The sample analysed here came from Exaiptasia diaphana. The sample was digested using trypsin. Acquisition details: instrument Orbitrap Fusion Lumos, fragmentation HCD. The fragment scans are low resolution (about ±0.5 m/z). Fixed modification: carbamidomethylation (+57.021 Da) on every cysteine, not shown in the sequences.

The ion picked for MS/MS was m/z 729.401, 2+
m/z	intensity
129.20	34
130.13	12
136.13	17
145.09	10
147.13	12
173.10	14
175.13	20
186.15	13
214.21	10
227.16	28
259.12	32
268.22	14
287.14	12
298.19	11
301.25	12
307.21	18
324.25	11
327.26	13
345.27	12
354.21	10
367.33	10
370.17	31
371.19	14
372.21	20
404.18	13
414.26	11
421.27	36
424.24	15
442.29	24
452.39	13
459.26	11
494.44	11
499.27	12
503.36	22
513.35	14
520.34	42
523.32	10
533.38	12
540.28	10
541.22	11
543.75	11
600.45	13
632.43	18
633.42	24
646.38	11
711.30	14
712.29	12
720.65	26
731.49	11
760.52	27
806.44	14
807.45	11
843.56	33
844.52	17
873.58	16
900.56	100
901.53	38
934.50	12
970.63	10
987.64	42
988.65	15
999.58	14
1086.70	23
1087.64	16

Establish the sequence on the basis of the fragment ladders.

Converting the precursor at m/z 729.401 (2+) to neutral mass gives 1456.787 Da.

y series, read from the C-terminus, starting from water plus a proton (19.018):
y1 175.13: +156.11 = R
y? 503.36: +328.23 = an open gap
y? 632.43: +129.07 = E
y? 760.52: +128.09 = K/Q
y? 873.58: +113.06 = L/I
y? 987.64: +114.06 = N
y? 1086.70: +99.06 = V
MH+ exceeds the last y ion by 371.09, corresponding to an open gap

b ions in order from the N-terminus, measured from a proton (1.007):
b2 259.12: +258.11 = maybe E + E
b3 372.21: +113.09 = L/I

These singly charged ions give only part of the sequence: <258.11>LVNL(K/Q)E<328.23>R. I and L are not distinguished.

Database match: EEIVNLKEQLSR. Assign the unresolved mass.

258.11 = EE (calculated 258.085)
328.23 = QLS (calculated 328.175)
Whole peptide: calculated 1456.789 Da, measured 1456.787.

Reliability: high
Peak labels: 987.64 -> y8, 259.12 -> b2, 760.52 -> y6, 720.65 -> precursor-H2O^2, 1086.70 -> y9, 503.36 -> y4, 175.13 -> y1, 372.21 -> b3, 632.43 -> y5, 873.58 -> y7, 1087.64 -> y9 isotope, 988.65 -> y8 isotope, 600.45 -> y10^2, 494.44 -> y8^2, 970.63 -> y8-NH3, 354.21 -> b3-H2O